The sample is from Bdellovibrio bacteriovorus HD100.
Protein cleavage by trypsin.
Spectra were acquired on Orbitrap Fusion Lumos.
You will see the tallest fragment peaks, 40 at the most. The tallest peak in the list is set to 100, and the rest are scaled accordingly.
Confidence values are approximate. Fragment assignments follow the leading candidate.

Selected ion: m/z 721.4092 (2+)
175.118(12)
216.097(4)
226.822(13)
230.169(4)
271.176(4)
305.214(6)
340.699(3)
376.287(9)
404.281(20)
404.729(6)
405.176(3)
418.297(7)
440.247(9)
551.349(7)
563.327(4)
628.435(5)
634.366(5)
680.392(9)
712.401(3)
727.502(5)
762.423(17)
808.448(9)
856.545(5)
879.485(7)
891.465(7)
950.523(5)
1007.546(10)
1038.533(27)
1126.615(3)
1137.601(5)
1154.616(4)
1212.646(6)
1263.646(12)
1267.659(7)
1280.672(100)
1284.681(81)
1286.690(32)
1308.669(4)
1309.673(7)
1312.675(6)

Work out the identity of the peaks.
y1 175.118
y5 563.327
y6 634.366
y7 762.423
y8 891.465
y9 1038.533
b1 404.281
b2 551.349
b3 680.392
b4 808.448
b5 879.485
b6 950.523
b7 1007.546
b8 1154.616
y2-NH3 271.176
a1 376.287
a8 1126.615
precursor-H2O++ 712.401
FEQ internal 405.176
cleaved tag 305.214

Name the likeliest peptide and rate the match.
[TMTpro]-VFEQAAGFLR (99%)

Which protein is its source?
S1 motif domain-containing protein (Bd0954, Q6MPA5), residues 545 to 554.